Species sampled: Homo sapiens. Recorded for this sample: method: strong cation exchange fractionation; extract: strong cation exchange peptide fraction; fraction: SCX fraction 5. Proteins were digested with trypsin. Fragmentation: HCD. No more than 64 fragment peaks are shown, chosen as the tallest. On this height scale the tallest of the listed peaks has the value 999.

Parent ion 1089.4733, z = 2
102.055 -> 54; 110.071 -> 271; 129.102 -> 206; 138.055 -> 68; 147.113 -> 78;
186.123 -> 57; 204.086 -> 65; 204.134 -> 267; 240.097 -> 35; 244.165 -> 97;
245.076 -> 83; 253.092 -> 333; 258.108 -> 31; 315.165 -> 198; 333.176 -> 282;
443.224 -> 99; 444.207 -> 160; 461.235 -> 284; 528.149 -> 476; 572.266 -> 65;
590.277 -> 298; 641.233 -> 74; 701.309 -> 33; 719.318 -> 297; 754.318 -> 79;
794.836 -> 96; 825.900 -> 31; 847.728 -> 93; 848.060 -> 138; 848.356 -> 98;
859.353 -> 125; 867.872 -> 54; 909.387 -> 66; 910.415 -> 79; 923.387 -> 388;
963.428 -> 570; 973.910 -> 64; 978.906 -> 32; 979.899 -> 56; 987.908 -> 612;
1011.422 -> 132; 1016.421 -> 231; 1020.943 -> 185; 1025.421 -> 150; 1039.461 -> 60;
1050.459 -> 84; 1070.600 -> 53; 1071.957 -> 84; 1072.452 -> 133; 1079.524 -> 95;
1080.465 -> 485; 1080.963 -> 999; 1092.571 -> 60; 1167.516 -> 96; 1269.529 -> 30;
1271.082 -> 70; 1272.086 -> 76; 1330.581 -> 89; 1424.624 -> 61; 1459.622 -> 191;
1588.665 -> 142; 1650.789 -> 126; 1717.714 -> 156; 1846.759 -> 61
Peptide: HDC[Carbamidomethyl]DLLREQYEEEQEGK, very high, 99%
PTMs: carbamidomethylation on C3 | Elemental formula: C89H136N26O36S | Calculated mass: 2176.9331 Da | Measured neutral mass: 2176.932 Da
Fragment ions:
1080.96 → prec-NH3^2
987.91 → b15^2
963.43 → y15^2
1080.47 → prec-H2O^2
528.15 → b4
923.39 → b14^2
253.09 → b2
590.28 → y5
719.32 → y6
461.24 → y4
333.18 → y3
110.07 → immonium H
204.13 → y2
1016.42 → b16^2
129.10 → y1-H2O
315.17 → y3-H2O
1459.62 → b11
1020.94 → y16^2
444.21 → y4-NH3
1717.71 → b13
1588.67 → b12
1011.42 → y8
1650.79 → y13
859.35 → b13^2
443.22 → y4-H2O
848.36 → y7
1167.52 → b9
794.84 → b12^2
1330.58 → b10
910.42 → b7
754.32 → b6
147.11 → y1
641.23 → b5
572.27 → y5-H2O
1424.62 → y11
1039.46 → b8
186.12 → y2-H2O
102.06 → immonium E
240.10 → int(EQ-H2O)
701.31 → y6-H2O
978.91 → b15-H2O^2
258.11 → int(EQ)
825.90 → y13^2